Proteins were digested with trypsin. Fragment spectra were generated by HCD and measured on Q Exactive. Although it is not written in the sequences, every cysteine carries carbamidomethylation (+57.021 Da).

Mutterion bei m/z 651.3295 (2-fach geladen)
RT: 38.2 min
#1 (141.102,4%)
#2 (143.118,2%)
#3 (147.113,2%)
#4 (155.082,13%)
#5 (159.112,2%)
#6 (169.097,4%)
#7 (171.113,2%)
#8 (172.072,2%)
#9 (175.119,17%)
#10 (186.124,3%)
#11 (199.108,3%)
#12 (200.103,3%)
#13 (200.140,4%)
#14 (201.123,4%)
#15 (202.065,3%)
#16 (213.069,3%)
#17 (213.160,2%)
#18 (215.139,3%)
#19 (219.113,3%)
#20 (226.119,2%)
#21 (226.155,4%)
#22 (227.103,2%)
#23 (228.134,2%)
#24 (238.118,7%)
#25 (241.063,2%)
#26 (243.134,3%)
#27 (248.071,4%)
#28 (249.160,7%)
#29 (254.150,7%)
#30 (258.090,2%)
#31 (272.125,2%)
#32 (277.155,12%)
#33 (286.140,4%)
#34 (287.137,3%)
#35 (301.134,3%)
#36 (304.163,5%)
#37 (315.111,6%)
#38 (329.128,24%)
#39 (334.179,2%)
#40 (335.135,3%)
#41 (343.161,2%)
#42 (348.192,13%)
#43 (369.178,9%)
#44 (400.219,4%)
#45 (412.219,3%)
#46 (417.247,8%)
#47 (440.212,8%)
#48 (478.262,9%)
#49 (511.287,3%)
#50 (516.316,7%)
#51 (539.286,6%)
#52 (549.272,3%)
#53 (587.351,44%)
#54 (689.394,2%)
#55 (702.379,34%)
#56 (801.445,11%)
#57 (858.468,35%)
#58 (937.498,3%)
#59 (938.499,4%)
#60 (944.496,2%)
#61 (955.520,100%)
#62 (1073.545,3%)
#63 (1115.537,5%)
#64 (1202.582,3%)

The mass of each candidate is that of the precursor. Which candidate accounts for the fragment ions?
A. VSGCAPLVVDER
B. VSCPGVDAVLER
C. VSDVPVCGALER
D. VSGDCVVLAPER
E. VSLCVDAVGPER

VSCPGVDAVLER, option B. Count the b and y ions that match: 4 for A, 11 for B, 5 for C, 4 for D and 4 for E.

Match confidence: 99%
Peak annotations: y9 = 955.52, y5 = 587.35, y8 = 858.47, y6 = 702.38, b3-H2O = 329.13, y1 = 175.12, int(PG) = 155.08, y7 = 801.45, y9(2+) = 478.26, int(PGVD) = 369.18, y3 = 417.25, int(PGVDA) = 440.21, y4 = 516.32, int(PGV) = 254.15, int(CPG) = 315.11, int(PGVDAV) = 539.29, y2 = 304.16, y9-NH3 = 938.50, y3-NH3 = 400.22, int(VDA) = 286.14, b2-H2O = 169.10, int(SC) = 248.07, y2-NH3 = 287.14, y11 = 1202.58, y10-H2O(2+) = 549.27, int(LE-CO) = 215.14, int(LE) = 243.13, int(GVDA) = 343.16, int(AV-CO) = 143.12, int(GVD) = 272.13, a2 = 159.11, int(VL) = 213.16, int(CP) = 258.09, int(AV) = 171.11